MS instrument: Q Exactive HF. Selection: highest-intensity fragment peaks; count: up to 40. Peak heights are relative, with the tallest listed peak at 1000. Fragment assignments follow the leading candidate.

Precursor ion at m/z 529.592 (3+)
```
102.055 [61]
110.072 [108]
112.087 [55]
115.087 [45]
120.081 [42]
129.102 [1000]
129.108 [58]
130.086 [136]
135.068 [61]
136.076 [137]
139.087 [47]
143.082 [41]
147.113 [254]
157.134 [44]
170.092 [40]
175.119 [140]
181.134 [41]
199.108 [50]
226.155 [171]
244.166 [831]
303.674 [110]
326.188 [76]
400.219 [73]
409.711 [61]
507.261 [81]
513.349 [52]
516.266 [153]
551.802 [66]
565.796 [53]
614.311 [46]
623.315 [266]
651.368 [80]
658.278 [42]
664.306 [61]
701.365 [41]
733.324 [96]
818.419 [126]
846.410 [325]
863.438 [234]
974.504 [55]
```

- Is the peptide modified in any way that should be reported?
  Yep: phosphorylation on S6.

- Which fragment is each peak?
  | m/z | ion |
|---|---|
| 147.113 | y1 +K |
| 244.166 | y2 +P |
| 664.306 | b5 |
| 129.102 | y1-H2O |
| 130.086 | y1-NH3 |
| 226.155 | y2-H2O |
| 701.365 | y12-H3PO4++ |
| 733.324 | b6-H3PO4 |
| 846.410 | b7-H3PO4 |
| 974.504 | b8-H3PO4 |
| 516.266 | b9-H3PO4++ |
| 565.796 | b10-H3PO4++ |
| 623.315 | b11-H3PO4++ |
| 400.219 | internal KGVD |
| 102.055 | immonium E |
| 112.087 | immonium R-NH3 |
| 136.076 | immonium Y |

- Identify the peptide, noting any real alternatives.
  SQRYES(ph)LKGVDPK - 0.95